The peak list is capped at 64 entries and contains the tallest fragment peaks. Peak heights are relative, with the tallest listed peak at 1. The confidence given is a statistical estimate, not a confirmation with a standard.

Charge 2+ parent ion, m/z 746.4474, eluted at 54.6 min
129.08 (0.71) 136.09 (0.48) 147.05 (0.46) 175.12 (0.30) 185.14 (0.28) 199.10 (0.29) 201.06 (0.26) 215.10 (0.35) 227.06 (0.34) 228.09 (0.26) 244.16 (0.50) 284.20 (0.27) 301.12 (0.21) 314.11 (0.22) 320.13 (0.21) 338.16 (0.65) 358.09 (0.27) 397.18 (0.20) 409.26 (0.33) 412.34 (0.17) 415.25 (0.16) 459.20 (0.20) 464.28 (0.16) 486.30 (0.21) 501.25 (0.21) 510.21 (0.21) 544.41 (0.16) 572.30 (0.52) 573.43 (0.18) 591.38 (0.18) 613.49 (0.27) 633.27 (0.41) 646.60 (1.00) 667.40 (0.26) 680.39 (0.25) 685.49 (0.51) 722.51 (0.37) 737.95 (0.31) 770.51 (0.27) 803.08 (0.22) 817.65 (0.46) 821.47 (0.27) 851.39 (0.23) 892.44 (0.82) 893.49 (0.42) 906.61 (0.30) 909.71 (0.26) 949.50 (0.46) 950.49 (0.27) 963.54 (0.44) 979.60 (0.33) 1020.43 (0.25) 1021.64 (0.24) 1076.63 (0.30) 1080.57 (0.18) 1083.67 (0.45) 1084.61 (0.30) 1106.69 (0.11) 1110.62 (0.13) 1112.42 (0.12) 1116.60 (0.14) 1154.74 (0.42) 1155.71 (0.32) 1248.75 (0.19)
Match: SLHASLLVVTLNPK - 99%
Modified residues: none
Chemical formula: C68H118N18O19
Calculated mass: 1490.8821 Da
Bond coverage: 10 of 13
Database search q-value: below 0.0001
From protein: Growth/differentiation factor 3 (Gdf3, Q07104)
Position in protein: 229-242
Matched peaks: y1 147.05 | y2 244.16 | y3 358.09 | y5 572.30 | y7 770.51 | y10 1083.67 | y11 1154.74 | y12^2 646.60 | b2 201.06 | b3 338.16 | b4 409.26 | b7 722.51 | b8 821.47 | b10 1021.64 | b12 1248.75 | y1-H2O 129.08 | b3-H2O 320.13 | b6-H2O 591.38 | b11-H2O 1116.60 | a11 1106.69 | y5 iso1 573.43 | y10 iso1 1084.61 | y11 iso1 1155.71

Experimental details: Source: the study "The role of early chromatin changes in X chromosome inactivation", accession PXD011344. Derived from Mus musculus. Sample details: strain: TX1072 female embryonic stem cell line or derived clone; material: embryonic stem cell nuclear extract; extract: anti-FLAG immunoprecipitation, on-bead digest. Proteins were cut into peptides with trypsin. The spectra come from Orbitrap Fusion, and fragmentation was by HCD. Fragment tolerance: 0.5 m/z.